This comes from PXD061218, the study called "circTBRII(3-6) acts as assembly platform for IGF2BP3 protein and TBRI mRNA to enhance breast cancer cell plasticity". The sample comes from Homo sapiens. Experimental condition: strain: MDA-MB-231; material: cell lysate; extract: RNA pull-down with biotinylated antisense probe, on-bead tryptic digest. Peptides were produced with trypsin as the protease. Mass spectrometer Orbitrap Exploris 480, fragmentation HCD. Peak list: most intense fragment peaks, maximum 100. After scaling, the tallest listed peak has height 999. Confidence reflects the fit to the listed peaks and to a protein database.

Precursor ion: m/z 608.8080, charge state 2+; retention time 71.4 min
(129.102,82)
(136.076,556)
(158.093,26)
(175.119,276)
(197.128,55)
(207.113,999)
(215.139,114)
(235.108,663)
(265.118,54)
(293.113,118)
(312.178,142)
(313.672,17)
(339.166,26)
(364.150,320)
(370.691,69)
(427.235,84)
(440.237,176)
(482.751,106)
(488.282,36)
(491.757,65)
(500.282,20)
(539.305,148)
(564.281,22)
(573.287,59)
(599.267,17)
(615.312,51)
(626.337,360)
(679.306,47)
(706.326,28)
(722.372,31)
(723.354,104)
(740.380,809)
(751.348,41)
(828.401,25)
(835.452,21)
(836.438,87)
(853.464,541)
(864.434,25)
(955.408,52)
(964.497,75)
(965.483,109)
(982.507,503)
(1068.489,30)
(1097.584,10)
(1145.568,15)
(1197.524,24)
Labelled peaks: 175.119 is y1 +R, 312.178 is y2 +H, 440.237 is y3 +Q, 539.305 is y4 +V, 626.337 is y5 +S, 313.672 is y5++, 740.380 is y6 +N, 370.691 is y6++, 853.464 is y7 +L, 427.235 is y7++, 982.507 is y8 +E, 491.757 is y8++, 1145.568 is y9 +Y, 573.287 is y9++, 235.108 is b2 +AY, 364.150 is b3 +E, 158.093 is y1-NH3, 722.372 is y6-H2O, 723.354 is y6-NH3, 835.452 is y7-H2O, 836.438 is y7-NH3, 964.497 is y8-H2O, 965.483 is y8-NH3, 482.751 is y8-H2O++, 564.281 is y9-H2O++, 207.113 is a2, 265.118 is int. YE-CO, 293.113 is int. YE, 136.076 is immonium Y
ID: AYELNSVQHR [99%]
Mods: none
Error: +1.5 ppm
Explained intensity: 91%
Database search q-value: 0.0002
Source protein: Acetyl-CoA carboxylase 1 (ACACA, Q13085)
Protein positions: 1160-1169
Protein's organism: Homo sapiens
Measured neutral mass: 1215.601 Da
Residues the ladder does not order: none